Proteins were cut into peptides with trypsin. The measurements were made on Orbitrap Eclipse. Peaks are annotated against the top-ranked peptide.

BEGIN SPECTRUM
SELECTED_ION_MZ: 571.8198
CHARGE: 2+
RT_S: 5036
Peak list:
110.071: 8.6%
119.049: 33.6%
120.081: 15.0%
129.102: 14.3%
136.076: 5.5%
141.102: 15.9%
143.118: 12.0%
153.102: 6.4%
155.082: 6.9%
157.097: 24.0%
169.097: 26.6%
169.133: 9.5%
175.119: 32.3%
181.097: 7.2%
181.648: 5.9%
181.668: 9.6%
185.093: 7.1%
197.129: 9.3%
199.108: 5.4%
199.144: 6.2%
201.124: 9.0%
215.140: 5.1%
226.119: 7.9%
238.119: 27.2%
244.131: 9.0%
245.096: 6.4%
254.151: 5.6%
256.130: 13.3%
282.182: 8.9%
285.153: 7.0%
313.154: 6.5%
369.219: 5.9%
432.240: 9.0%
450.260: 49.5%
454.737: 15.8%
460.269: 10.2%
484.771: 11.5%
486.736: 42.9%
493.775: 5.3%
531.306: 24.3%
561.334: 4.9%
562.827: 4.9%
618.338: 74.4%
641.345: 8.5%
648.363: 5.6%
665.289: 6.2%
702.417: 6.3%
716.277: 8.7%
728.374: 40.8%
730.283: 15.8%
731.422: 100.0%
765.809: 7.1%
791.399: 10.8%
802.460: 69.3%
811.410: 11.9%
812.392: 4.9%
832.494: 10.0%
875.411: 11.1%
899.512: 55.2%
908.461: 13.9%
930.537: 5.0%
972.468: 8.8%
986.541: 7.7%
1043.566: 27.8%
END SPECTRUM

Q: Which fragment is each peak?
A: 175.12 (y1 +R), 460.27 (y3 +WV), 531.31 (y4 +A), 618.34 (y5 +S), 731.42 (y6 +L), 802.46 (y7 +A), 899.51 (y8 +P), 450.26 (y8(2+)), 986.54 (y9 +S), 493.78 (y9(2+)), 1043.57 (y10 +G), 157.10 (b2 +VG), 244.13 (b3 +S), 484.77 (y9-18(2+)), 226.12 (b3-18), 129.10 (a2), 141.10 (internal-PA-28), 169.10 (internal-PA), 185.09 (internal-SP), 201.12 (internal-LS), 238.12 (internal-SPA-18), 256.13 (internal-SPA), 282.18 (internal-PAL), 313.15 (internal-GSPA)

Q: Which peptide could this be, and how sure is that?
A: VGSPALSAWVR
Conf.: high, 99%